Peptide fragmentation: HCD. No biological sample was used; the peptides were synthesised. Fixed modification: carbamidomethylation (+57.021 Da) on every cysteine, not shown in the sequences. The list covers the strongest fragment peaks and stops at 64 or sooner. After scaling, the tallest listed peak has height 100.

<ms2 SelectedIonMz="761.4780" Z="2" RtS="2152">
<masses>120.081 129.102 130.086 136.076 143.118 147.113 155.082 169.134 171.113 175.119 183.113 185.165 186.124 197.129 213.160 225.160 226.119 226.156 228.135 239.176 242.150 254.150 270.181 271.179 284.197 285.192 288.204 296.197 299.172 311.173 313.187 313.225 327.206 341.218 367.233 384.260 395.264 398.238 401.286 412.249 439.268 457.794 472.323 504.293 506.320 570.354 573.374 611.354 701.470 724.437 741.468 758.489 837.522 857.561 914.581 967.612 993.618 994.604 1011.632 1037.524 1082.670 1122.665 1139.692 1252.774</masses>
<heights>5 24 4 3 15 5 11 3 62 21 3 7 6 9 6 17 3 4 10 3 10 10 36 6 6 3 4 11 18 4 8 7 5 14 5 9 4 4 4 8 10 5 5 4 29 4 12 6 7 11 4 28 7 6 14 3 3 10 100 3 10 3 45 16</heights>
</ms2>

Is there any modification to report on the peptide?
No.

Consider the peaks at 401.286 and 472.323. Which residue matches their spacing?
The separation is 71.037, consistent with alanine (A) at residue mass 71.037.

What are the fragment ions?
175.12	y1 +R
288.20	y2 +I
401.29	y3 +I
472.32	y4 +A
573.37	y5 +T
701.47	y6 +K
758.49	y7 +G
857.56	y8 +V
914.58	y9 +G
457.79	y9++
1011.63	y10 +P
506.32	y10++
1082.67	y11 +A
1139.69	y12 +G
570.35	y12++
1252.77	y13 +L
171.11	b2 +VA
270.18	b3 +V
271.18	y2-NH3
384.26	y3-NH3
741.47	y7-NH3
993.62	y10-H2O
994.60	y10-NH3
1122.67	y12-NH3
143.12	a2
155.08	PG internal
185.17	VL-CO internal
186.12	GK internal
213.16	VL internal
226.12	GAP internal
242.15	LGA internal
254.15	PGV internal
284.20	AVL internal
285.19	VGK internal
311.17	PGVG internal
341.22	AVLG internal
439.27	PGVGK internal

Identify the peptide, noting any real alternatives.
VAVLGAPGVGKTAIIR
How sure: firm

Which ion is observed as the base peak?
The signal at m/z 1011.632 is annotated y10: the last 10 residues (PGVGKTAIIR), charge 1+.

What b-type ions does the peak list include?
b2 and b3.

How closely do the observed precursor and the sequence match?
The error is +0.8 ppm, given a calculated m/z of 761.4774.